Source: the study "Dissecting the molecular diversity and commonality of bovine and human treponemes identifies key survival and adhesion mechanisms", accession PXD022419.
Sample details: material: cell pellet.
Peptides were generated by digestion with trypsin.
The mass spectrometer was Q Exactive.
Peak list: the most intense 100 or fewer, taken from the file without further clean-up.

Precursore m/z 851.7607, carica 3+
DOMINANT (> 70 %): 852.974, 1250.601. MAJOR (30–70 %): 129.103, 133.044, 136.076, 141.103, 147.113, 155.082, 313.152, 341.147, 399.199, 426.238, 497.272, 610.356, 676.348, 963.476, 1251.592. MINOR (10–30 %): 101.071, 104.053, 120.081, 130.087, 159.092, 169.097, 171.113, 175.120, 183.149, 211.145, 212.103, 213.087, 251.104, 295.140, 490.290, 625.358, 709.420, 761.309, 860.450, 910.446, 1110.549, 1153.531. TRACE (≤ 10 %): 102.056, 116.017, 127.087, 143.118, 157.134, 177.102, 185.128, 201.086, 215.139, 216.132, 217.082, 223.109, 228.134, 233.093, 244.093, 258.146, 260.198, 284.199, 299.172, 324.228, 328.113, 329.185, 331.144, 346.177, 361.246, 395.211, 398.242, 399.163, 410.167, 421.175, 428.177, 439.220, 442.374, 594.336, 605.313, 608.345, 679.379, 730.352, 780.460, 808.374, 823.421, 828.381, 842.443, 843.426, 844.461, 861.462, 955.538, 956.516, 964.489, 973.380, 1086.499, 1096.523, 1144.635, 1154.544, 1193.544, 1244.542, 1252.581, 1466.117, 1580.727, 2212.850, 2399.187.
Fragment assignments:
y1 147.11
y2 260.20
y3 361.25
y4 490.29
y5 605.31
y6 676.35
y7 823.42
y8 910.45
y10 1096.52
y11 1153.53
y12 1250.60
y15 1580.73
b2 251.10
b8 860.45
y1-18 129.10
y1-17 130.09
b2-18 233.09
b3-18 346.18
b8-18 842.44
b8-17 843.43
b9-18 955.54
b9-17 956.52
a2 223.11
int(PGG) 212.10
int(GGE) 244.09
int(AIV) 284.20
int(PTN-18) 295.14
int(NLA) 299.17
int(PTN) 313.15
int(TNL) 329.19
int(VAC[Carbamidomethyl]) 331.14
int(PGGE) 341.15
int(GESF) 421.18
int(IPTN) 426.24
int(PGGES) 428.18
int(PTNLA) 497.27
int(PTNLAI) 610.36
imm. E 102.06
imm. F 120.08
imm. C(cam) 133.04
imm. Y 136.08
y11 M+1 1154.54
Peptide call: YSIPTNLAIVAC[Carbamidomethyl]PGGESFADETIK
Confidence in the match: 99%
Mods: carbamidomethylation on C12; Formula: C113H177N27O38S; Mass error: +5.2 ppm; Intensity explained: 52%; Backbone bonds with an ion: 14 of 23; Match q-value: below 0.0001; Source protein: ribose-phosphate diphosphokinase (prs, A0A0B7GTB7); Residues the ladder does not order: Y1-S2, I3-A8, V10-C12, G15-E16